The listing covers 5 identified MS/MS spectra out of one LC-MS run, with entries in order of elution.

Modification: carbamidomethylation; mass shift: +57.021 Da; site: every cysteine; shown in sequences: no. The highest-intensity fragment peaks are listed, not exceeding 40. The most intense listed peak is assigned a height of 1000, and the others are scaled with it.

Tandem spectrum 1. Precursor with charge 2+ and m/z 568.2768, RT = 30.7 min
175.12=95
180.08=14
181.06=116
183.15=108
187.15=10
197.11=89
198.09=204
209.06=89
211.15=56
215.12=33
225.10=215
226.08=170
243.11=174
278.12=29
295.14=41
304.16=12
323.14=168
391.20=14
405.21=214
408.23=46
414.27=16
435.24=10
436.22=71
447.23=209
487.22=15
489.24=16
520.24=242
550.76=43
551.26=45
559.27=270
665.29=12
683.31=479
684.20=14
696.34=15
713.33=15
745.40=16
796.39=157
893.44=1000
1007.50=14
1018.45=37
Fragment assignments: y1 175.12 | internal PL-CO 183.15 | internal PL 211.15 | a2 215.12 | b2-H2O 225.10 | b2-NH3 226.08 | b2 243.11 | y2 304.16 | b3-NH3 323.14 | y3 405.21 | b4-H2O 435.24 | b4-NH3 436.22 | y7++ 447.23 | internal PLYD 489.24 | y4 520.24 | p-H2O++ 559.27 | y5-H2O 665.29 | y5 683.31 | b6-H2O 713.33 | y6 796.39 | y7 893.44 | y8 1007.50
First choice: QNPLYDTER
Confidence in the match: secure
Order not fixed by the main ion series: none

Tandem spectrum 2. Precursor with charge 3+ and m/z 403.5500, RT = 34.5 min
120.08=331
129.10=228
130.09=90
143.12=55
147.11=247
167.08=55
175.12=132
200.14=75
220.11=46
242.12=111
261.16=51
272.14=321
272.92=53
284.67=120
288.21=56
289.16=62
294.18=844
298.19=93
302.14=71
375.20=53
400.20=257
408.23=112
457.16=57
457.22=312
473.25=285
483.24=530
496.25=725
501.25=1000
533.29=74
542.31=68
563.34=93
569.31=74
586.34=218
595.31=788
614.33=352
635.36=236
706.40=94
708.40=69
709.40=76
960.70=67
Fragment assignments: immonium F 120.08 | y1-H2O 129.10 | y1-NH3 130.09 | y1 147.11 | b4-H2O++ 242.12 | b2 272.14 | y2 294.18 | internal VSD 302.14 | b3 400.20 | a4 473.25 | b4-H2O 483.24 | y4 496.25 | b4 501.25 | a5 586.34 | y5 595.31 | b5 614.33 | y6 708.40
First choice: RDQTLVSDFK
Confidence in the match: secure
Order not fixed by the main ion series: R1-D2, S7-D8

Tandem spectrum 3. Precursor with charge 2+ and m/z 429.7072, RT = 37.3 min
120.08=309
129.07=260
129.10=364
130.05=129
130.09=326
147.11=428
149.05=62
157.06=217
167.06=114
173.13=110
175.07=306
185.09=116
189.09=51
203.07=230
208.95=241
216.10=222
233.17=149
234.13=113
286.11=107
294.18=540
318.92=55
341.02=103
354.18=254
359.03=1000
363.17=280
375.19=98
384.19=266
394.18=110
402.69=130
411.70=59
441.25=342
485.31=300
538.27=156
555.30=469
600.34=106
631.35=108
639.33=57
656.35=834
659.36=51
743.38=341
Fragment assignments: immonium F 120.08 | y1-H2O 129.10 | y1-NH3 130.09 | y1 147.11 | a2 175.07 | internal ST 189.09 | b2 203.07 | internal TN 216.10 | b3-H2O 286.11 | y2 294.18 | internal TNF 363.17 | y3 441.25 | y4-NH3 538.27 | y4 555.30 | y5 656.35 | y6 743.38
First choice: N[Deamidated]STNFFK
Confidence in the match: secure
Order not fixed by the main ion series: none

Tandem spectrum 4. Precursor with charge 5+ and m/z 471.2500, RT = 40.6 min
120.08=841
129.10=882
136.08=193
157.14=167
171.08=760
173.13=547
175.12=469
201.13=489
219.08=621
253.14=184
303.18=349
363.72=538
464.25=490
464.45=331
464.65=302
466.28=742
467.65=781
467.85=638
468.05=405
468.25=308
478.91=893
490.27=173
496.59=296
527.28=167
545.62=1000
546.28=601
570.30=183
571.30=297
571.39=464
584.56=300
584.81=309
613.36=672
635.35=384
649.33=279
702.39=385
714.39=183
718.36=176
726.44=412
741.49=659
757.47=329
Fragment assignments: immonium F 120.08 | immonium Y 136.08 | y1 175.12 | y5++ 363.72 | y3 466.28 | p-H2O^5 467.65 | p-NH3^5 467.85 | p-NH3^5 iso1 468.05 | p-NH3^5 iso2 468.25 | y11+++ 490.27 | y8++ 571.30 | y4 613.36 | y9++ 635.35 | y5 726.44
First choice: QQKLEQEAQKNWDLFYKR
Confidence in the match: probable
Order not fixed by the main ion series: Q1-E7, A8-Q9, N11-D13, Y16-K17

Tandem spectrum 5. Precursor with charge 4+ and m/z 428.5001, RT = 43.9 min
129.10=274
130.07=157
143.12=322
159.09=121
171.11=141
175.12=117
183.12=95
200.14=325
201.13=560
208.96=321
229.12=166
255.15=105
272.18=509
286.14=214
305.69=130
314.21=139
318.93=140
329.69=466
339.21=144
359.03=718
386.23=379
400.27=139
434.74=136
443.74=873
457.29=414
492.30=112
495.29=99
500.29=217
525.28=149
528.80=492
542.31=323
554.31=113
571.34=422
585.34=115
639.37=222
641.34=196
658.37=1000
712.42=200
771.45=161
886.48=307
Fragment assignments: internal IG-CO 143.12 | immonium W 159.09 | internal IG 171.11 | y1 175.12 | internal LS-H2O 183.12 | a2 200.14 | internal LS 201.13 | internal LD 229.12 | y2-NH3 255.15 | y2 272.18 | internal GLD 286.14 | y6++ 329.69 | b3-NH3 339.21 | y7++ 386.23 | y3 400.27 | y8-H2O++ 434.74 | y8++ 443.74 | y4 457.29 | y13+++ 495.29 | y9++ 500.29 | b4-NH3 525.28 | y10++ 528.80 | b4 542.31 | y5-NH3 554.31 | y5 571.34 | y11++ 585.34 | y6-NH3 641.34 | y6 658.37 | b6 712.42 | y7 771.45 | y8 886.48
First choice: NLKWIGLDLSNGKPR
Confidence in the match: secure
Order not fixed by the main ion series: N1-L2, K3-W4

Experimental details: Material from Homo sapiens was analysed. Cleavage enzyme: trypsin. The method of fragmentation was HCD.